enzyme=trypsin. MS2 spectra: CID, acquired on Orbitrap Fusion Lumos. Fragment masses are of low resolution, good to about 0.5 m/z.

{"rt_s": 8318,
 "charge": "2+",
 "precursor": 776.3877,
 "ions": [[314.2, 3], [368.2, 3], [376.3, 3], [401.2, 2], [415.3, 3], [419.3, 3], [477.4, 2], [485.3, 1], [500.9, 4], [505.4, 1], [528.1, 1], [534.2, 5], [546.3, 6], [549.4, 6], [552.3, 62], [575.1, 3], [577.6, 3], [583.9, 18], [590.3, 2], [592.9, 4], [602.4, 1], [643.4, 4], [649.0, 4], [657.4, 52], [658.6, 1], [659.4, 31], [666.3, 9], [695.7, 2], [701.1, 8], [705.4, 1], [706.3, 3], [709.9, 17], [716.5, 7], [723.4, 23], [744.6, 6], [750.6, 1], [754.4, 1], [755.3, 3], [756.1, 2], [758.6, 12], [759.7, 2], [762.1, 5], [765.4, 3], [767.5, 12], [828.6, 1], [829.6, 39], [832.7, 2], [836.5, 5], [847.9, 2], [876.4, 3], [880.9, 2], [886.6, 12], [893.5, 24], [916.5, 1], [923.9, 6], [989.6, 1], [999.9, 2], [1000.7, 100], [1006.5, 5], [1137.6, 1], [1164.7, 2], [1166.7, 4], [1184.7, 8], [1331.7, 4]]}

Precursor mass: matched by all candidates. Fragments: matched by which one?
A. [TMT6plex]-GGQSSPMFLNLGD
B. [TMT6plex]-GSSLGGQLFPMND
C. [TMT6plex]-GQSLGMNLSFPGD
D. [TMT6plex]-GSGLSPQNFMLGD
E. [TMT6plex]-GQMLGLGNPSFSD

The peptide is [TMT6plex]-GQMLGLGNPSFSD (E). Looking at matched b and y ions, we get 0 for A, 0 for B, 2 for C, 0 for D and 17 for E.

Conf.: confident, 99%
Marked peaks: y_3 +FSD 368.2 | y_5 +PS 552.3 | y_6 +N 666.3 | y_7 +G 723.4 | y_8 +L 836.5 | y_9 +G 893.5 | y_10 +L 1006.5 | b_2 +[TMT6plex]-GQ 415.3 | b_3 +M 546.3 | b_4 +L 659.4 | b_5 +G 716.5 | b_6 +L 829.6 | b_7 +G 886.6 | b_8 +N 1000.7 | b_10 +PS 1184.7 | b_11 +F 1331.7 | y_5-H2O 534.2 | y_7-H2O 705.4 | y_7-NH3 706.3 | y_9-NH3 876.4 | b_10-H2O 1166.7 | parent-H2O^2 767.5